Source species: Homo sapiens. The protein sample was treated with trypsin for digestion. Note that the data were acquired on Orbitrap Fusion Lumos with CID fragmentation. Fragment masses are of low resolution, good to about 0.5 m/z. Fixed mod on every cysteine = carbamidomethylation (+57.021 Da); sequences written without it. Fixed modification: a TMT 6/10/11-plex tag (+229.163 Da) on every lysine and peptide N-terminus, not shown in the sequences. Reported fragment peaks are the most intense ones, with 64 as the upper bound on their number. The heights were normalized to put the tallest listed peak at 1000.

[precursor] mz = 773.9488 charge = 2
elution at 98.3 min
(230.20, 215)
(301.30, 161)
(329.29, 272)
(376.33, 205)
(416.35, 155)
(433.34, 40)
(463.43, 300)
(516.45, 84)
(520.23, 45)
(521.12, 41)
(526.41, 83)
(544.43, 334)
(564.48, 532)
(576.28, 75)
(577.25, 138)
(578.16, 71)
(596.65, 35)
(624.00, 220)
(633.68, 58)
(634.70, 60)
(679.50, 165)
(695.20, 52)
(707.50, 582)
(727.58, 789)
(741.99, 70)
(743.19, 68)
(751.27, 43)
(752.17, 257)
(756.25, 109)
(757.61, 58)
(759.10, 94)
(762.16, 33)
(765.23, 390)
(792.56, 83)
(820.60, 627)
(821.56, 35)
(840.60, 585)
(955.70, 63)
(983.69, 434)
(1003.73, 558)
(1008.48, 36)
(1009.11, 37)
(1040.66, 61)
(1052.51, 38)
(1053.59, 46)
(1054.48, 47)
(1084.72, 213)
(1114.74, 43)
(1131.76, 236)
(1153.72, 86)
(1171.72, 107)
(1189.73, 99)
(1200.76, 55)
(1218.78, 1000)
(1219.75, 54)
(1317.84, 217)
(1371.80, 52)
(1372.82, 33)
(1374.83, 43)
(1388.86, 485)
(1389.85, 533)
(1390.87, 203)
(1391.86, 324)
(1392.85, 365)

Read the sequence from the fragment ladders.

Precursor (2+) at m/z 773.9488: neutral mass 1545.883 Da.

y series, read from the C-terminus, beginning at water plus a proton (19.018):
y1 376.33: +357.31 = K(+229.16)
y2 463.43: +87.10 = S
y3 564.48: +101.05 = T
y4 727.58: +163.10 = Y
y5 840.60: +113.02 = L/I
y6 1003.73: +163.13 = Y
y7 1131.76: +128.03 = Q
y8 1218.78: +87.02 = S
Mass difference, last y ion to MH+: 328.11 = V with the terminal +229.16

b series | from N-terminus | start H+ (1.007):
b1 329.29: +328.28 = V with the terminal +229.16
b2 416.35: +87.06 = S
b3 544.43: +128.08 = Q
b4 707.50: +163.07 = Y
b5 820.60: +113.10 = L/I
b6 983.69: +163.09 = Y
b7 1084.72: +101.03 = T
b8 1171.72: +87.00 = S
Going from the last b ion to the whole peptide (MH+ minus water): 357.16 = K(+229.16)

The spectrum is assigned to VSQYLYTSK, calculated mass 1545.881 Da. Caveat: nothing in these steps tells L from I.

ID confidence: near certain
Annotation: y8 at 1218.78 | y4 at 727.58 | b5 at 820.60 | y5 at 840.60 | b4 at 707.50 | y6 at 1003.73 | y3 at 564.48 | b6 at 983.69 | p-H2O++ at 765.23 | b3 at 544.43 | y2 at 463.43 | b1 at 329.29 | y7 at 1131.76 | b7 at 1084.72 | y1 at 376.33 | a4 at 679.50 | a1 at 301.30 | b2 at 416.35 | b8 at 1171.72 | b8-H2O at 1153.72 | a3 at 516.45 | b3-H2O at 526.41 | a5 at 792.56 | a6 at 955.70 | y8-H2O at 1200.76 | y8 isotope at 1219.75 | y7-NH3 at 1114.74 | b5 isotope at 821.56